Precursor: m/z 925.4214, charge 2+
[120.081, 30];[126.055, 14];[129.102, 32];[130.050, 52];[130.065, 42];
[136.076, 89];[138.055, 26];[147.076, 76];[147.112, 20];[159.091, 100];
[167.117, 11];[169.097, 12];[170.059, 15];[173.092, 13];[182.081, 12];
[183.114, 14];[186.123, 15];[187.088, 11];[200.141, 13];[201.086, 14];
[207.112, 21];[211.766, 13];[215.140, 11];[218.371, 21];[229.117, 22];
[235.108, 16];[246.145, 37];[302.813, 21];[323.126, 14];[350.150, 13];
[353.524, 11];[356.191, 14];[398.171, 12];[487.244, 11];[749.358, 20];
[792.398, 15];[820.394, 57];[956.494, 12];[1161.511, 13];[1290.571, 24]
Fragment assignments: {"147.08": "y(1) +Q", "246.15": "y(2) +V", "235.11": "b(2) +YA", "398.17": "b(3) +Y", "749.36": "b(6) +LTH", "820.39": "b(7) +A", "1161.51": "b(10) +PED", "1290.57": "b(11) +E", "130.05": "y(1)-17", "229.12": "y(2)-17", "356.19": "y(3)-18", "207.11": "a(2)", "792.40": "a(7)", "169.10": "int AP", "215.14": "int LT", "136.08": "Imm-Y", "159.09": "Imm-W"}
What it could be:
- YAYLTHAPEDEWQVQ	firm, 99%
Modifications: none; Formula: C85H116N20O27; Mass error: -2.0 ppm; Share of listed intensity explained: 60%; Bonds covered: 8 of 14; Specificity: one end was not made by the enzyme; Order not fixed by the main ion series: Y1-A2, L4-H6, P8-D10, W12-Q13

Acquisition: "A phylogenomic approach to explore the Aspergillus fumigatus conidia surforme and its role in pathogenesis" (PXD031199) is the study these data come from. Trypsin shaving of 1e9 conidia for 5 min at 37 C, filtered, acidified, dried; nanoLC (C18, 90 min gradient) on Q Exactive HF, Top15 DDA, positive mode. Experimental condition: material: conidial surface peptides (trypsin shaving); medium: potato dextrose agar. Proteins were proteolysed with trypsin. These spectra were measured on Q Exactive HF.